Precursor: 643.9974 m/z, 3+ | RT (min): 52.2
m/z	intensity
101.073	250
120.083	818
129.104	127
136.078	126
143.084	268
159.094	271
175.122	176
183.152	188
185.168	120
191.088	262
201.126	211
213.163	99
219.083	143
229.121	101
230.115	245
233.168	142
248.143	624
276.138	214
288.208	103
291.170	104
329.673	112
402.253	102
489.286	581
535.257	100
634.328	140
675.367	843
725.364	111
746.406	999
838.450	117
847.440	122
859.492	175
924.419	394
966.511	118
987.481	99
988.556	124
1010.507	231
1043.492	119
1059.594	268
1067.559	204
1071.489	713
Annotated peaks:
ion	m/z
y(1)+ +R	175.12
y(2)+ +I	288.21
y(3)+ +N	402.25
y(4)+ +S	489.29
y(5)+ +W	675.37
y(6)+ +A	746.41
y(7)+ +I	859.49
b(2)+ +VL	213.16
b(9)+	924.42
b(10)+ +F	1071.49
y(5)-NH3++	329.67
y(8)-H2O+	988.56
a(2)+	185.17
a(10)+	1043.49
Imm-F	120.08
Imm-W	159.09
Leading candidate: VLGEHGDSEFIAWSNIR
Match probability: 0.99
Next best: -
Formula: C86H128N24O27
Monoisotopic mass: 1928.9381 Da
Error: +16.7 ppm
Explained intensity: 56%
Bond coverage: 9 of 16
Order not shown by the fragments: V1-L2, G3-E9

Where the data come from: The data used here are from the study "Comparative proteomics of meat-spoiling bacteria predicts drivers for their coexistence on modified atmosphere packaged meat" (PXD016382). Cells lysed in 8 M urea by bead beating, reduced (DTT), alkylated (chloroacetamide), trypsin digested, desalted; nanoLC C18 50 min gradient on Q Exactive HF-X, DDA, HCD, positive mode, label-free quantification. Protease for the digest: trypsin. Instrument = Q Exactive HF-X; fragmentation = HCD.